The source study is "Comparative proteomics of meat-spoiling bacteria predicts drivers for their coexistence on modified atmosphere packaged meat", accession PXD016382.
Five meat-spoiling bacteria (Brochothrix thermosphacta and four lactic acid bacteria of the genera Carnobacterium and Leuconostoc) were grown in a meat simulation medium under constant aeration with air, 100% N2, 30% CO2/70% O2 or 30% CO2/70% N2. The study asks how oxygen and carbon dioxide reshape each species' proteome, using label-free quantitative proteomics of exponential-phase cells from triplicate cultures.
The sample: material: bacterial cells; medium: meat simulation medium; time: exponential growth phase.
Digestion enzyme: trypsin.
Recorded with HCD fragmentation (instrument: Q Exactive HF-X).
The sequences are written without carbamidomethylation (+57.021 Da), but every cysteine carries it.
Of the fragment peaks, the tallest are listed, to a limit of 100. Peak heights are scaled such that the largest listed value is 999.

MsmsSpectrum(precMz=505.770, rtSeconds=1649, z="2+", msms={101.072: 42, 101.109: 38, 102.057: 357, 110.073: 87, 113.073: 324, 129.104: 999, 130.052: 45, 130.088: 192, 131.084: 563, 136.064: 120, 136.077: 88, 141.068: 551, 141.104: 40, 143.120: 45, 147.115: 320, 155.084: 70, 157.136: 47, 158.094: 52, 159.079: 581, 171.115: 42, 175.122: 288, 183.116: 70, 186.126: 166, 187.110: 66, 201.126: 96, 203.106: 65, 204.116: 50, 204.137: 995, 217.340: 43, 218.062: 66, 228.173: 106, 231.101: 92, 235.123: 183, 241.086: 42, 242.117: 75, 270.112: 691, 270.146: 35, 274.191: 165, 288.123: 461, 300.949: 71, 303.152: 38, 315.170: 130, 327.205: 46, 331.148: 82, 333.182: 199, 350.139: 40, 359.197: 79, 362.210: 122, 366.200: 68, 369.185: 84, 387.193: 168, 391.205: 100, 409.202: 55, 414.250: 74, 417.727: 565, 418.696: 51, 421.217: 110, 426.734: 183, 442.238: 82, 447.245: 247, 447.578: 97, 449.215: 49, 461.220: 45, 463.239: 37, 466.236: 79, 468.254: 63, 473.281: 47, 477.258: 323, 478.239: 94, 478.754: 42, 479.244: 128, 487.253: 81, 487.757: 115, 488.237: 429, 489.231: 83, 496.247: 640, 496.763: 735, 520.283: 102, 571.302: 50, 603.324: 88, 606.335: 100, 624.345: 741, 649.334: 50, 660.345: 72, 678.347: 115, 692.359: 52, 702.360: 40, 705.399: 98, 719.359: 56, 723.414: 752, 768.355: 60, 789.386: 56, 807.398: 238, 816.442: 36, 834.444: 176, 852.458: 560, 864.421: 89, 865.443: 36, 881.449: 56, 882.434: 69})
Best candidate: GTEVKYEGK [very high]
Calculated mass: 1009.5080 Da; Matched intensity: 72%; Protein: Co-chaperonin GroES (groES, A0A2R7ZWK1); Protein positions: 71-79; Species: Carnobacterium divergens; Precursor neutral mass: 1009.525 Da
Interpreted peaks: imm K 101.109, imm E 102.057, y1-H2O 129.104, y1-NH3 130.088, a2 131.084, imm Y 136.077, b2-H2O 141.068, y1 147.115, b2 159.079, y2-H2O 186.126, y2-NH3 187.110, int. TE-CO 203.106, y2 204.137, int. VK 228.173, int. TE 231.101, b3-H2O 270.112, b3 288.123, y3-H2O 315.170, y3 333.182, int. YEG 350.139, a4 359.197, y6++ 362.210, b4-H2O 369.185, b4 387.193, y7-H2O++ 417.727, int. KYE 421.217, y7++ 426.734, y8-H2O++ 468.254, y8++ 477.258, y4-H2O 478.239, y4 496.247, precursor-H2O++ 496.763, int. EVKY 520.283, y5-H2O 606.335, y5 624.345, b6-H2O 660.345, y6-H2O 705.399, y6 723.414, b7-H2O 789.386, b7 807.398, y7-H2O 834.444, y7 852.458, b8 864.421